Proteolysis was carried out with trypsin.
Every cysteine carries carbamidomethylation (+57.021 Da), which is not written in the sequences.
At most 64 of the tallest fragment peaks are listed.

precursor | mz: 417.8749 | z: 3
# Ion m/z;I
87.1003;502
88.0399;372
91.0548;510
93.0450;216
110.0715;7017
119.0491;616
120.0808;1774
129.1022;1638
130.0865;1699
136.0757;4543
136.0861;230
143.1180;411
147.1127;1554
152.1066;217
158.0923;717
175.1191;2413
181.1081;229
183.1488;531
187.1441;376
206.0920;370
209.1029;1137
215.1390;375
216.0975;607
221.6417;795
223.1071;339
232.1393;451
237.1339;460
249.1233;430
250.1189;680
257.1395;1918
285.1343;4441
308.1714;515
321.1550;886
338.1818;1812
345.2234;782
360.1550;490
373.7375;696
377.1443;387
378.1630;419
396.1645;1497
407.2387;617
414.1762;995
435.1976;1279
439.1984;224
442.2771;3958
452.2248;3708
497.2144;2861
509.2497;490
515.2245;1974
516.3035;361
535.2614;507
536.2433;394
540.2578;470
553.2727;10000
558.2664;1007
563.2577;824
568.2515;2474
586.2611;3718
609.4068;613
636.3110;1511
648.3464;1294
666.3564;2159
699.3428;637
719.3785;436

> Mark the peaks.
175.1191 y1, 338.1818 y2, 452.2248 y3, 553.2727 y4, 666.3564 y5, 285.1343 b2, 414.1762 b3, 515.2245 b4, 586.2611 b5, 699.3428 b6, 158.0923 y1-NH3, 321.1550 y2-NH3, 435.1976 y3-NH3, 535.2614 y4-H2O, 536.2433 y4-NH3, 648.3464 y5-H2O, 719.3785 y6-H2O, 396.1645 b3-H2O, 497.2144 b4-H2O, 568.2515 b5-H2O, 257.1395 a2, 558.2664 a5, 187.1441 int LT-CO, 215.1390 int LT, 216.0975 int TN, 360.1550 int FET-H2O, 378.1630 int FET, 110.0715 imm. H, 120.0808 imm. F, 136.0757 imm. Y

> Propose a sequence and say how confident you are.
HFETALTNYR [99%]

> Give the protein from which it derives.
Uncharacterized protein (B0X56_02580, A0ABD6QXZ3, Helicobacter pylori), residues 69 to 78; it is shared, with other genes numbering 8.

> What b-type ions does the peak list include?
b2, b3, b4, b5 and b6.

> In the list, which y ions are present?
y1, y2, y3, y4 and y5.